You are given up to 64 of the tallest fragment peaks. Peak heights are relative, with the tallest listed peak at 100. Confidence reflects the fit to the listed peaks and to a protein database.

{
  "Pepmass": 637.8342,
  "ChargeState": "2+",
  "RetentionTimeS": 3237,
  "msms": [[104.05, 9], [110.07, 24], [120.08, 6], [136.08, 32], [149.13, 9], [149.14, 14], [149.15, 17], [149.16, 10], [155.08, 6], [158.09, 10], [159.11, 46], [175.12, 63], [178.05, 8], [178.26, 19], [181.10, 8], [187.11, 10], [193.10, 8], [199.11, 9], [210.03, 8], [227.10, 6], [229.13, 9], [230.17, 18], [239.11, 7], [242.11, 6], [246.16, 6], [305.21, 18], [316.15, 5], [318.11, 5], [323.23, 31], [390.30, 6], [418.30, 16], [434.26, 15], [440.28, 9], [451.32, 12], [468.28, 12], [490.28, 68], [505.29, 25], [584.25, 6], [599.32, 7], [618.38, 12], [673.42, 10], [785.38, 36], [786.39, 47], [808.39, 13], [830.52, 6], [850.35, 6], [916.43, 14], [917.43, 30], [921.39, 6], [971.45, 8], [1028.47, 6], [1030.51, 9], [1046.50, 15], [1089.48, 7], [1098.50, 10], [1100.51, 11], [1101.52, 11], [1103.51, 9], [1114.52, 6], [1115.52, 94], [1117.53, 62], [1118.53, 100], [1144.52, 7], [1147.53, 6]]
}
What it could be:
1) [TMTpro]-YMADMIAR - secure
Chemical formula: C49[13C]7H92N12[15N]2O15S2 | Calculated mass: 1273.6484 Da | Cleavages seen: 6 of 7 | Precursor neutral mass: 1273.654 Da
Peak labels: 104.05 (M immonium), 136.08 (Y immonium), 158.09 (y1-NH3), 175.12 (y1), 229.13 (y2-NH3), 246.16 (y2), 305.21 (intact tag), 318.11 (int(MAD)), 440.28 (a1), 468.28 (b1), 490.28 (y4), 599.32 (b2), 785.38 (b4), 916.43 (b5)

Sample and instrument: The sample material stems from Mus musculus. Sample conditions: material: heart. Enzymatic digestion was performed using trypsin. Instrument and fragmentation method: Orbitrap Fusion Lumos, HCD.